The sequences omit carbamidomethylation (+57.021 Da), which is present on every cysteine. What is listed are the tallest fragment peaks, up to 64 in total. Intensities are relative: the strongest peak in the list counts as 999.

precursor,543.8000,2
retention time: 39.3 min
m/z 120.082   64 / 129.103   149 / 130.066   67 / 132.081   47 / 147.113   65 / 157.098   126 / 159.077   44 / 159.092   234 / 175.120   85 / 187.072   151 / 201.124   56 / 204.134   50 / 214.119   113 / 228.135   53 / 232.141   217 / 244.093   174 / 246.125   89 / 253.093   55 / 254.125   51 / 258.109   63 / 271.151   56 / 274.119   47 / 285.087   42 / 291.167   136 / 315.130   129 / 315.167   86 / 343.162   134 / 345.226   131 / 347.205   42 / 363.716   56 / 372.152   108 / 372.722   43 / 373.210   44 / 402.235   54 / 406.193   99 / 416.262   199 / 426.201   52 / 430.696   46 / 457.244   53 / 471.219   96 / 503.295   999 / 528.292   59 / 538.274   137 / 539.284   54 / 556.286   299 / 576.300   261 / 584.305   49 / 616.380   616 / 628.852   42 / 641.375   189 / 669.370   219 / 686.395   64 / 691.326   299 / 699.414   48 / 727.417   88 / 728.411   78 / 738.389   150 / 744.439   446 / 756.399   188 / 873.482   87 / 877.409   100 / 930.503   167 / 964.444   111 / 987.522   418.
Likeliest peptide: VGGEQISAIGR
Match confidence: confident
Runners-up: n/a
Error: +2.3 ppm; Share of listed intensity explained: 58%; Protein match: D-aminoacyl-tRNA deacylase 1 (DTD1, Q8TEA8); Location: 15-25; Organism: Homo sapiens; Residues whose order the peaks leave open: none
Fragment annotation: 129.103 = a2; 157.098 = b2; 159.077 = int SA; 175.120 = y1; 187.072 = int GE; 201.124 = int IS; 214.119 = b3; 232.141 = y2; 244.093 = int GGE; 258.109 = int EQ; 315.130 = int GEQ; 315.167 = a4; 343.162 = b4; 345.226 = y3; 363.716 = y7-H2O^2; 372.152 = int GGEQ; 372.722 = y7^2; 416.262 = y4; 457.244 = y9-NH3^2; 471.219 = b5; 503.295 = y5; 584.305 = b6; 616.380 = y6; 727.417 = y7-NH3; 744.439 = y7; 873.482 = y8; 930.503 = y9; 987.522 = y10

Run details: Material from Homo sapiens was analysed. Fragmentation used: HCD.